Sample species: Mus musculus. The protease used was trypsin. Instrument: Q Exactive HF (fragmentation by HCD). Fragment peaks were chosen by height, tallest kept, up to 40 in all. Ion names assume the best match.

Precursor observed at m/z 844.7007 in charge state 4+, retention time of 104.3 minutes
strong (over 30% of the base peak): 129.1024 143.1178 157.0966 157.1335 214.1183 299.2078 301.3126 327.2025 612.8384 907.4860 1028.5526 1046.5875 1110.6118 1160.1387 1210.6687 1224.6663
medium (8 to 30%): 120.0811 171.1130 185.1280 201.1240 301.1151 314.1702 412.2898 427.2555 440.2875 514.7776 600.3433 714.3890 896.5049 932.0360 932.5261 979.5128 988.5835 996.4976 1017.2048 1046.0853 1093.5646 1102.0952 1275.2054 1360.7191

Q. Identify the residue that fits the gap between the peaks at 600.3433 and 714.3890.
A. The residue mass of asparagine (N) is 114.0429, which matches the gap of 114.0457.

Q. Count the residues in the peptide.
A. Residues: 32.

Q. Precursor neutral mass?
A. 3374.774 Da; that is (m/z − 1.00728) times 4.

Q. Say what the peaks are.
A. y5 at 600.3433; y6 at 714.3890; y9 at 1028.5526; y9^2+ at 514.7776; y11 at 1224.6663; y11^2+ at 612.8384; y16^2+ at 896.5049; y17^2+ at 932.0360; y18^2+ at 988.5835; y19^2+ at 1046.0853; y20^2+ at 1110.6118; y21^2+ at 1160.1387; y22^2+ at 1210.6687; y23^2+ at 1275.2054; y25^2+ at 1360.7191; y25^3+ at 907.4860; y27^3+ at 979.5128; y28^3+ at 1017.2048; b2 at 157.0966; b3 at 214.1183; b4 at 327.2025; b5 at 440.2875; y2-NH3 at 201.1240; y20-NH3^2+ at 1102.0952; a2 at 129.1024; a4 at 299.2078; a5 at 412.2898; int. GI-CO at 143.1178; int. IA-CO at 157.1335; int. GI at 171.1130; int. IA at 185.1280; int. EGN at 301.1151; y19^2+ 13C at 1046.5875

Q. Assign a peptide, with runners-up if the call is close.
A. GVGIISEGNETVEDIAARLNIPVSQVNPREAK
Estimated probability: 99%

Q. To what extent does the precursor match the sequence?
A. -1.7 ppm, based on a calculated m/z of 844.7021.